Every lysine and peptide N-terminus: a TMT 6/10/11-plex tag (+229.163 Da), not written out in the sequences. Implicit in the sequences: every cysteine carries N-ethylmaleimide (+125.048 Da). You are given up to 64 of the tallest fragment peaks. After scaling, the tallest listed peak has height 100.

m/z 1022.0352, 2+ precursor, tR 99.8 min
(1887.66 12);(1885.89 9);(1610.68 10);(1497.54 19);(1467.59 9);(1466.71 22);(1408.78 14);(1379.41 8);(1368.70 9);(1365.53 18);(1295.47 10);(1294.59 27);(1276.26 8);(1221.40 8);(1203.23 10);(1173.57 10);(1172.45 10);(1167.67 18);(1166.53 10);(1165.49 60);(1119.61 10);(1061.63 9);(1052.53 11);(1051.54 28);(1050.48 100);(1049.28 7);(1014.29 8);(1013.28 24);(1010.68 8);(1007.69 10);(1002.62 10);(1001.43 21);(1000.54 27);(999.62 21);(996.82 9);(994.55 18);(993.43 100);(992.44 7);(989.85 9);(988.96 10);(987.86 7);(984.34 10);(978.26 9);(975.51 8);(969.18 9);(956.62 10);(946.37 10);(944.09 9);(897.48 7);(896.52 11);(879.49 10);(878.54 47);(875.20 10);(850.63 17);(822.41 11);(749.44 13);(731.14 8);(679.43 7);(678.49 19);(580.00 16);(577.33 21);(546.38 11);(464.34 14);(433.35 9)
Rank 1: SFLTAEDCFELGK (confident)
Modifications: only the fixed ones
Elemental formula: C87[13C]8H145N17[15N]2O28S
Theoretical neutral mass: 2042.0436 Da
Matched intensity: 61%
Backbone bonds with an ion: 10 of 12
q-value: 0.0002
From protein: Prolyl 4-hydroxylase subunit alpha-1 (P4ha1, Q60715)
Protein positions: 160-172
Matched peaks: 433.35 [y2 +GK], 546.38 [y3 +L], 822.41 [y5 +FE], 1050.48 [y6 +C], 1165.49 [y7 +D], 1294.59 [y8 +E], 1365.53 [y9 +A], 1466.71 [y10 +T], 464.34 [b2 +SF], 577.33 [b3 +L], 678.49 [b4 +T], 749.44 [b5 +A], 878.54 [b6 +E], 993.43 [b7 +D], 1221.40 [b8 +C], 1368.70 [b9 +F], 1497.54 [b10 +E], 1610.68 [b11 +L], 975.51 [b7-H2O], 1013.28 [precursor-H2O^2+], 679.43 [b4 13C], 879.49 [b6 13C], 994.55 [b7 13C], 1051.54 [y6 13C], 1166.53 [y7 13C], 1295.47 [y8 13C], 1467.59 [y10 13C]

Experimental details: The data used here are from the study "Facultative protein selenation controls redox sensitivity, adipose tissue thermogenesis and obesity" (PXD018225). The sample originates from Mus musculus. Proteins were cut into peptides with trypsin. The mass spectrometer used was LTQ Orbitrap Velos, with CID as the fragmentation method. Fragment tolerance: 0.5 m/z.